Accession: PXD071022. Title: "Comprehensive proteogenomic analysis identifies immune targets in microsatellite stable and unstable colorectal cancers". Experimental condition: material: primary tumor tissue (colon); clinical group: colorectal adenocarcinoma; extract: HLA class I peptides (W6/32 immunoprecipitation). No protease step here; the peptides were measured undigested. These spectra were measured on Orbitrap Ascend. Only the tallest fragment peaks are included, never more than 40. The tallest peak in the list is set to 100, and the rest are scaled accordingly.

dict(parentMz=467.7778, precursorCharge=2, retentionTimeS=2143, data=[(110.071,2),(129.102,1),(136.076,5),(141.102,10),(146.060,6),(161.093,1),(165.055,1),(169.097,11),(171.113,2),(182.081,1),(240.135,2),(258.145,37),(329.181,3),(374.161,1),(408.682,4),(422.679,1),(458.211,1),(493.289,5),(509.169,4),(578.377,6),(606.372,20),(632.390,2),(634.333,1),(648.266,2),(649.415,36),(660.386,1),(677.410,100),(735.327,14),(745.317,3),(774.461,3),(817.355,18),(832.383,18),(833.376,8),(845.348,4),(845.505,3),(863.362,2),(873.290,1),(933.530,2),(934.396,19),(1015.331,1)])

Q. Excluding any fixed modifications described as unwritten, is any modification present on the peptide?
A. Nope.

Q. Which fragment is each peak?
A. [(161.09, "y2 +AA"), (258.15, "y3 +P"), (329.18, "y4 +A"), (493.29, "b5"), (606.37, "b6 +L"), (677.41, "b7 +A"), (774.46, "b8 +P"), (845.51, "b9 +A"), (240.14, "y3-18"), (660.39, "b7-17"), (578.38, "a6"), (649.42, "a7"), (141.10, "int. PA-28"), (169.10, "int. PA")]

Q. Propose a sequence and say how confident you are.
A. {"RPAPALAPAA": 0.99}

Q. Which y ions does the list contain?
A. y2, y3 and y4.

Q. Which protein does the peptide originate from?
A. Calsyntenin-1 (CLSTN1, O94985), residues 4 to 13.